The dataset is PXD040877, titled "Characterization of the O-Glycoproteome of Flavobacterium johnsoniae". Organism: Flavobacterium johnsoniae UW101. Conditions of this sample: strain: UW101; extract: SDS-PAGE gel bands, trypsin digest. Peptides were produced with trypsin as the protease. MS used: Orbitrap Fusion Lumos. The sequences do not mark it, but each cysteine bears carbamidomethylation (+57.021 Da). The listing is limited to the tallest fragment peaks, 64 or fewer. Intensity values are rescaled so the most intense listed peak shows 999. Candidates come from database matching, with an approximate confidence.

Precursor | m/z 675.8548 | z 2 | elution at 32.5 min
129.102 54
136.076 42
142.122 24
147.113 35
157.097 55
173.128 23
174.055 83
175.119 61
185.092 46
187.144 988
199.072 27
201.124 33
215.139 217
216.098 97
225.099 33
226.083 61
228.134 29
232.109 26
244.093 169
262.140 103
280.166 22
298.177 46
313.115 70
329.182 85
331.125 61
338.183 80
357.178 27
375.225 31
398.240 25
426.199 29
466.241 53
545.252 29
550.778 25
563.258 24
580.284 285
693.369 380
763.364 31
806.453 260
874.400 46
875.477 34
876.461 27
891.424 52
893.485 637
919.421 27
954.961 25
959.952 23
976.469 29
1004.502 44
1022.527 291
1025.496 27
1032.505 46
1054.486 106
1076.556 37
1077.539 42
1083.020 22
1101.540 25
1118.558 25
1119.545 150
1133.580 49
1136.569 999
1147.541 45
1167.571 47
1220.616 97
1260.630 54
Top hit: TINESLLNQYR
Probability: 0.99
Formula: C58H95N17O20
Monoisotopic mass: 1349.6939 Da
Explained intensity: 77%
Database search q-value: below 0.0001
Protein: Hypothetical lipoprotein (Fjoh_4608, A5FB14)
Protein positions: 73-83
Species: Flavobacterium johnsoniae
Precursor neutral mass: 1349.695 Da
Fragment matches:
y9	1136.569
a2	187.144
y7	893.485
y5	693.369
y8	1022.527
y4	580.284
y6	806.453
b2	215.139
internal NE	244.093
y9-NH3	1119.545
internal NE-CO	216.098
b3	329.182
y2	338.183
internal NES-H2O	313.115
y1	175.119
internal NE-H2O	226.083
internal NES	331.125
y3	466.241
Imm-Y	136.076
y7-H2O	875.477
internal SL	201.124
b5	545.252
internal IN	228.134
y7-NH3	876.461
internal INE	357.178
y9-H2O	1118.558
y4-NH3	563.258
internal SL-CO	173.128